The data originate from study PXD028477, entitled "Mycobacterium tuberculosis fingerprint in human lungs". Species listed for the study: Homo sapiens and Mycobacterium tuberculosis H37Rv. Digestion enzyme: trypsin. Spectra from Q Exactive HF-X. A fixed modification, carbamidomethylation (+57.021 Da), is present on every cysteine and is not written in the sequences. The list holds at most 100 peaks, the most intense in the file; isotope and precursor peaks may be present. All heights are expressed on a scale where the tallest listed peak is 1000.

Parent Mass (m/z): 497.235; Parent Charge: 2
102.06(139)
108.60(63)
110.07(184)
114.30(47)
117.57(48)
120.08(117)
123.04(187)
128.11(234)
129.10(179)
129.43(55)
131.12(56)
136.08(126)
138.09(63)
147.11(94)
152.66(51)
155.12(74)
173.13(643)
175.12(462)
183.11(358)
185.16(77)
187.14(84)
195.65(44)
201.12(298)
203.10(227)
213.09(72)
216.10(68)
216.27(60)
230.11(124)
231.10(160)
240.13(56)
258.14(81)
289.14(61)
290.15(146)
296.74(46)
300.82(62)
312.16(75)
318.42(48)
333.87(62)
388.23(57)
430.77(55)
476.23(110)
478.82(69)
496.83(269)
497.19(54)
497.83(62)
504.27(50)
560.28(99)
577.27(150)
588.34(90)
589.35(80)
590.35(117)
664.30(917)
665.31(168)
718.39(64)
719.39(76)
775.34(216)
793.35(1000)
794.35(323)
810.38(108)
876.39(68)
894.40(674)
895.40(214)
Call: VTESTWDR
Confidence in the match: 99%
Modifications: none; Molecular formula: C42H64N12O16; Calculated monoisotopic mass: 992.4563 Da; Share of listed intensity explained: 64%; Bond coverage: 7 of 7; Neutral mass: 992.455 Da; Stretches of unproven order: none
Labelled peaks: 102.06 [Imm-E], 173.13 [a2], 175.12 [y1], 183.11 [b2-H2O], 201.12 [b2], 203.10 [internal TE-CO], 213.09 [internal TE-H2O], 231.10 [internal TE], 289.14 [y4++], 290.15 [y2], 312.16 [b3-H2O], 476.23 [y3], 577.27 [y4], 664.30 [y5], 665.31 [y5 isotope], 775.34 [y6-H2O], 793.35 [y6], 794.35 [y6 isotope], 876.39 [y7-H2O], 894.40 [y7], 895.40 [y7 isotope]